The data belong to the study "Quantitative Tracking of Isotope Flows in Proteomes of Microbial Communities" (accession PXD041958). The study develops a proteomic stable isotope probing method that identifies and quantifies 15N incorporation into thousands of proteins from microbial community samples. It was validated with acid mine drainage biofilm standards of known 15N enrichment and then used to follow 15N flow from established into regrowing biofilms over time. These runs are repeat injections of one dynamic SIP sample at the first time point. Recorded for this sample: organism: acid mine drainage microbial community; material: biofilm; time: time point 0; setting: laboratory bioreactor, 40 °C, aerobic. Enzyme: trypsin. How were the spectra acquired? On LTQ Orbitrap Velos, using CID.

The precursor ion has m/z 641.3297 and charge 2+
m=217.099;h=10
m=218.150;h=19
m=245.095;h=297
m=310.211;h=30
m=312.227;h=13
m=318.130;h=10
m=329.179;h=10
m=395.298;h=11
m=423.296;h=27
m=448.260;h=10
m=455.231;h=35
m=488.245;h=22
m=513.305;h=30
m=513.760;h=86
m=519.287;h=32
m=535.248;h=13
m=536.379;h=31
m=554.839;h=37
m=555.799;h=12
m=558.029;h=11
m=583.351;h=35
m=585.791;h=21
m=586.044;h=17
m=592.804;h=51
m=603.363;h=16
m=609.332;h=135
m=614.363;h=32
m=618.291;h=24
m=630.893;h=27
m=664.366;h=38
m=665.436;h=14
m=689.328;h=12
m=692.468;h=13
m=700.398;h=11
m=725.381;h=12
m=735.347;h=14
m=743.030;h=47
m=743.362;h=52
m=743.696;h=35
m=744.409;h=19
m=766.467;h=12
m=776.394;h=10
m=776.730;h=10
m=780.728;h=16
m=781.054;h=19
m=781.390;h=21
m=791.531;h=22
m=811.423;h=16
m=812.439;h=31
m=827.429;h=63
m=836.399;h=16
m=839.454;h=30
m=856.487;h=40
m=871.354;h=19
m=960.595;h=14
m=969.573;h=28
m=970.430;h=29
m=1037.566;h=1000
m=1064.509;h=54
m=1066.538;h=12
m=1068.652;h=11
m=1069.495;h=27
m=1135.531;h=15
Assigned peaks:
218.15,y2
664.37,y6
827.43,y7
1037.57,y9
519.29,y9++
592.80,y10++
245.10,b2
455.23,b4
618.29,b5
689.33,b6
836.40,b7
1064.51,b9
329.18,y3-H2O
217.10,a2
609.33,parent-CH4SO++
What it could be:
  PM[Oxidation]PLYAFVQ[Deamidated]AK, probable
Calculated monoisotopic mass: 1280.6475 Da | Error: -2.1 ppm | Explained intensity: 62% | Cleavages seen: 7 of 10 | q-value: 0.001 | Observed mass: 1280.645 Da